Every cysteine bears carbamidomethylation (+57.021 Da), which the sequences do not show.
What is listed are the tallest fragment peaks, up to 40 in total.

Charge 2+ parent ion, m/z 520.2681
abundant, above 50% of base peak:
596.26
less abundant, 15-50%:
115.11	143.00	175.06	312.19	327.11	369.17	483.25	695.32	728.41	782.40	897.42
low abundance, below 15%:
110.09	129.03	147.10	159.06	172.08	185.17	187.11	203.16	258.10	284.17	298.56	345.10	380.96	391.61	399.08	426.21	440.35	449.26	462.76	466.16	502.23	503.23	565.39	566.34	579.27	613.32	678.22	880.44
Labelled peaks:
| m/z | ion |
|---|---|
| 175.06 | y1 |
| 312.19 | y2 |
| 369.17 | y3 |
| 483.25 | y4 |
| 596.26 | y5 |
| 298.56 | y5++ |
| 695.32 | y6 |
| 782.40 | y7 |
| 391.61 | y7++ |
| 897.42 | y8 |
| 449.26 | y8++ |
| 143.00 | b2 |
| 258.10 | b3 |
| 345.10 | b4 |
| 728.41 | b8 |
| 466.16 | y4-NH3 |
| 579.27 | y5-NH3 |
| 880.44 | y8-NH3 |
| 440.35 | y8-H2O++ |
| 327.11 | b4-H2O |
| 426.21 | b5-H2O |
| 115.11 | a2 |
| 110.09 | Imm-H |
Interpretation: AADSVLNGHR 99%
Mods: none | Formula: C42H70N16O15 | Precursor mass error: +1.0 ppm | Explained intensity: 79% | Neutral mass: 1038.522 Da

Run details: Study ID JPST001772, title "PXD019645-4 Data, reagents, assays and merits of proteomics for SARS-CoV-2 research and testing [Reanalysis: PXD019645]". Digest: trypsin. MS instrument: Orbitrap Fusion Lumos. Low-resolution MS/MS; allow 0.5 m/z on fragment masses.